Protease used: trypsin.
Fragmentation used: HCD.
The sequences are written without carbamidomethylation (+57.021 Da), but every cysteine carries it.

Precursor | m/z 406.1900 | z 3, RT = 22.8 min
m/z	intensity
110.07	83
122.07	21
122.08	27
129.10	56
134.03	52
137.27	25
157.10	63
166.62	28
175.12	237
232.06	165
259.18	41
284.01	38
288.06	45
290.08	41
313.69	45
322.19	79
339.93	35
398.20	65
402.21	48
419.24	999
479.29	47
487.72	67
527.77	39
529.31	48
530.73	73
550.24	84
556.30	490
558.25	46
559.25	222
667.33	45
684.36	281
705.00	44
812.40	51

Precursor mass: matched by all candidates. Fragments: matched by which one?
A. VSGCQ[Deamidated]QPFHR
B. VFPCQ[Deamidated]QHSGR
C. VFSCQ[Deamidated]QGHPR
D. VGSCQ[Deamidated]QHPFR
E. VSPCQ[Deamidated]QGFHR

Choice D, VGSCQ[Deamidated]QHPFR. Matching b and y ions: 4 for A, 2 for B, 2 for C, 8 for D and 2 for E.

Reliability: 95%
Identified fragments: imm(H) (110.07); a2 (129.10); b2 (157.10); y1 (175.12); internal CQ[Deamidated] (290.08); y2 (322.19); y3-NH3 (402.21); y3 (419.24); y8++ (530.73); y9-H2O++ (550.24); y4 (556.30); y9++ (559.25); y5-NH3 (667.33); y5 (684.36)